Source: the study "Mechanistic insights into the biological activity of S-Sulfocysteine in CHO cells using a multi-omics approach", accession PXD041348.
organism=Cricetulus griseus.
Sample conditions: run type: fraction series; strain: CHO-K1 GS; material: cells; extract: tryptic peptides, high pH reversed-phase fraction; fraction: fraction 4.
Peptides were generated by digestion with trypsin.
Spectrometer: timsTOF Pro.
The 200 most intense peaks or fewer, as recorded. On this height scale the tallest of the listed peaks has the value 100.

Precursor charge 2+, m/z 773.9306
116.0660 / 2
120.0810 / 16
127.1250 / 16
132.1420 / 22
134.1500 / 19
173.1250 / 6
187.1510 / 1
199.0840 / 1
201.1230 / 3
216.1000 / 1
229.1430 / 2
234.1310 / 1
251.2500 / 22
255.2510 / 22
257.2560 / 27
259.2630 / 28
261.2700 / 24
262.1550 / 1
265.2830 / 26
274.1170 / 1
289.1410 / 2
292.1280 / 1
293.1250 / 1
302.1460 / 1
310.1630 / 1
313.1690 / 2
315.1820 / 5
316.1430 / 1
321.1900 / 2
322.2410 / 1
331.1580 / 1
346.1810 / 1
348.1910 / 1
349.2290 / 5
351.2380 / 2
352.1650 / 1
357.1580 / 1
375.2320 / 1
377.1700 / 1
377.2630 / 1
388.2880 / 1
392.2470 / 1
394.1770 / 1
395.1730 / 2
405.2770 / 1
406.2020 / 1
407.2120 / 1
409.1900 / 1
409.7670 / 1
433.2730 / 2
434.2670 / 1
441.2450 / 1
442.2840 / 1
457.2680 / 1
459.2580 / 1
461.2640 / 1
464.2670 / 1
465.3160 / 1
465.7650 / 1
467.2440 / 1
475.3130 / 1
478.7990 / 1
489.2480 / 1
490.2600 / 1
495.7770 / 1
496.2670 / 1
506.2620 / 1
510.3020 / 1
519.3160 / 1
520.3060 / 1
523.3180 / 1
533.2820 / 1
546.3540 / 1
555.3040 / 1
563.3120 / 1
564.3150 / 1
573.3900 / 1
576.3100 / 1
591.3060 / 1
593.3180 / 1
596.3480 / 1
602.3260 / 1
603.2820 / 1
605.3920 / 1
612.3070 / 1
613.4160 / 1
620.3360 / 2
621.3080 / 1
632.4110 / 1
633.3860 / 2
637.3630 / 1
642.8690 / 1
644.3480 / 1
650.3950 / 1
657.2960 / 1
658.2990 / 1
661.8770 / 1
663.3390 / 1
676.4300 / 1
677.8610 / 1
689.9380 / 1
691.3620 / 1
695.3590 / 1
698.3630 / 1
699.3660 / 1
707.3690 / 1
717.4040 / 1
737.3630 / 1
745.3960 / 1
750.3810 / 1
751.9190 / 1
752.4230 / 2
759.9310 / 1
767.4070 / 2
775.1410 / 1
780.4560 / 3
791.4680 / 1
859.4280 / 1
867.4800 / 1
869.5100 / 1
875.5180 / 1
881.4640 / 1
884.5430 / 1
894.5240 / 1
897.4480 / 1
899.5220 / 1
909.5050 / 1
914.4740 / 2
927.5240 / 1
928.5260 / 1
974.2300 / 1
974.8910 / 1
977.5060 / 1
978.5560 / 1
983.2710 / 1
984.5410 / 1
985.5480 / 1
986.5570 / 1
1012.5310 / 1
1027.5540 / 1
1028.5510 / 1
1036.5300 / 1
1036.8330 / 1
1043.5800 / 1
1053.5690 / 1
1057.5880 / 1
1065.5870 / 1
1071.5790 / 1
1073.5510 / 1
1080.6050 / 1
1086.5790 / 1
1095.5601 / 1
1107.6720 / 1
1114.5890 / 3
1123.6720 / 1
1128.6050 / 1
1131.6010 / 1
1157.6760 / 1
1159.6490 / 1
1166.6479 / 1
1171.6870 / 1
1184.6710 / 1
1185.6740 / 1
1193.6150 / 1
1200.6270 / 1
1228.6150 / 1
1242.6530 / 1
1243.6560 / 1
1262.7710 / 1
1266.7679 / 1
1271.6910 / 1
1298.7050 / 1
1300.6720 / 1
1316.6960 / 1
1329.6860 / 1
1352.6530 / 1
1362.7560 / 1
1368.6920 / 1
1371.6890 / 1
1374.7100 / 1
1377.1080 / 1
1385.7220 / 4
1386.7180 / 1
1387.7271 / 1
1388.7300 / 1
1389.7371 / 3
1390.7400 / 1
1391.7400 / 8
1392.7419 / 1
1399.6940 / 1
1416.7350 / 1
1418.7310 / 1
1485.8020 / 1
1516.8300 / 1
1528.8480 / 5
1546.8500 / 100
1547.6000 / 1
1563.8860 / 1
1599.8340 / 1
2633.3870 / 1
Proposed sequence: (+304.21)-QSLFFGSLTSR
ID confidence: 90%
PTMs: a TMTpro tag on the N-terminus
Chemical formula: C64[13C]7H112N16[15N]2O20
Calculated monoisotopic mass: 1545.8476 Da
Mass error: -0.6 ppm
Share of listed intensity explained: 45%
Observed mass: 1545.847 Da
Labelled peaks: precursor (1546.8500) | reporter (132.1420) | reporter (134.1500) | imm. F (120.0810) | reporter (127.1250) | b(4) (780.4560) | y(10) (1114.5890) | b(3) (633.3860) | y(8) (914.4740) | y(7) (767.4070) | b(1) (433.2730) | y(6) (620.3360) | b(2) (520.3060) | b(7) (1071.5790) | b(5) (927.5240) | b(6) M+1 (985.5480) | y(7)-NH3 (750.3810) | b(6) (984.5410) | b(8) (1184.6710) | b(7)-H2O (1053.5690) | y(8)-NH3 (897.4480) | a(3) (605.3920) | y(4)-NH3 (459.2580) | y(5) (563.3120) | y(9) (1027.5540) | b(6) M+2 (986.5570) | a(1) (405.2770) | y(6)-H2O (602.3260) | a(7) (1043.5800) | y(5) M+1 (564.3150) | b(5) M+1 (928.5260) | b(8)-H2O (1166.6479) | b(8) M+1 (1185.6740)